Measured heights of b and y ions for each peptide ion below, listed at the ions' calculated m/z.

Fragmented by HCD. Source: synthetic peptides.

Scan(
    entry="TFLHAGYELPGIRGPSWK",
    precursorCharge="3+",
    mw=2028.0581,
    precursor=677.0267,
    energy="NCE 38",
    mz=[147.113, 249.123, 333.192, 499.283, 555.825, 570.303, 574.298, 627.325, 730.399, 765.907, 790.388, 834.436, 843.484, 900.505, 919.431, 997.558, 1032.515, 1110.642, 1239.684, 1402.748, 1459.769, 1530.806],
    intensity=[22, 33, 8, 35, 7, 12, 7, 8, 7, 5, 10, 5, 2, 15, 12, 100, 2, 12, 7, 2, 7, 5],
    assignment=["y1+", "b2+", "y2+", "y9++", "y10++", "b5+", "y5+", "b6+", "y6+", "y14++", "b7+", "y15++", "y7+", "y8+", "b8+", "y9+", "b9+", "y10+", "y11+", "y12+", "y13+", "y14+"]
)

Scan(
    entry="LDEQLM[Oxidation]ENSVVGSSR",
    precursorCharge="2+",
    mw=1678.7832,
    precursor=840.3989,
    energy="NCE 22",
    mz=[175.119, 262.151, 349.183, 358.161, 406.204, 486.219, 505.273, 599.304, 604.341, 661.822, 691.373, 726.343, 746.339, 805.416, 934.459, 1081.494, 1175.525, 1194.578, 1274.593],
    intensity=[6, 7, 6, 6, 100, 26, 54, 22, 15, 25, 10, 31, 11, 25, 42, 56, 19, 24, 39],
    assignment=["y1+", "y2+", "y3+", "b3+", "y4+", "b4+", "y5+", "b5+", "y6+", "y12++", "y7+", "y13++", "b6+", "y8+", "y9+", "y10+", "b10+", "y11+", "b11+"]
)

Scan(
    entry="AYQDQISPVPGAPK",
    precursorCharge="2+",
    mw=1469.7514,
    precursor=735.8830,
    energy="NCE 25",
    mz=[235.108, 244.166, 315.203, 363.166, 372.224, 469.277, 478.193, 568.345, 606.252, 618.833, 665.398, 700.364, 719.336, 752.430, 806.368, 865.514, 993.573, 1002.489, 1108.600, 1227.600, 1236.658],
    intensity=[11, 27, 2, 13, 3, 100, 11, 2, 16, 13, 32, 2, 22, 78, 8, 26, 8, 13, 20, 5, 3],
    assignment=["b2+", "y2+", "y3+", "b3+", "y4+", "y5+", "b4+", "y6+", "b5+", "y12++", "y7+", "y13++", "b6+", "y8+", "b7+", "y9+", "y10+", "b9+", "y11+", "b12+", "y12+"]
)

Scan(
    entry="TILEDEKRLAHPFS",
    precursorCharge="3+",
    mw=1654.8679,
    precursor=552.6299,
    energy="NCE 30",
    mz=[106.050, 215.139, 253.118, 350.171, 478.277, 487.230, 542.799, 600.312, 653.859, 664.833, 721.375, 775.920, 777.917],
    intensity=[2, 21, 3, 26, 2, 2, 3, 6, 10, 16, 100, 2, 4],
    assignment=["y1+", "b2+", "y2+", "y3+", "y8++", "y4+", "y9++", "y10++", "b11++", "y11++", "y12++", "b13++", "y13++"]
)

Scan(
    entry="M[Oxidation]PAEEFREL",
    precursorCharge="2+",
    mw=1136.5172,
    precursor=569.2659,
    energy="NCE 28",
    mz=[132.102, 245.095, 261.145, 316.133, 417.246, 439.197, 445.175, 495.748, 503.719, 564.314, 574.218, 693.357, 721.286, 822.399, 877.387, 893.436, 990.489],
    intensity=[5, 37, 1, 24, 18, 4, 9, 62, 10, 82, 5, 50, 1, 92, 3, 100, 61],
    assignment=["y1+", "b2+", "y2+", "b3+", "y3+", "b7++", "b4+", "y8++", "b8++", "y4+", "b5+", "y5+", "b6+", "y6+", "b7+", "y7+", "y8+"]
)

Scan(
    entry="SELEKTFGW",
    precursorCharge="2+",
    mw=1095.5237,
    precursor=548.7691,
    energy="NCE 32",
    mz=[205.097, 217.082, 262.119, 330.166, 409.187, 440.732, 459.209, 510.235, 587.304, 638.330, 688.351, 767.372, 835.420, 880.456, 892.441, 1009.499],
    intensity=[34, 100, 33, 10, 6, 6, 4, 9, 2, 46, 6, 55, 4, 67, 7, 1],
    assignment=["y1+", "b2+", "y2+", "b3+", "y3+", "y7++", "b4+", "y4+", "b5+", "y5+", "b6+", "y6+", "b7+", "y7+", "b8+", "y8+"]
)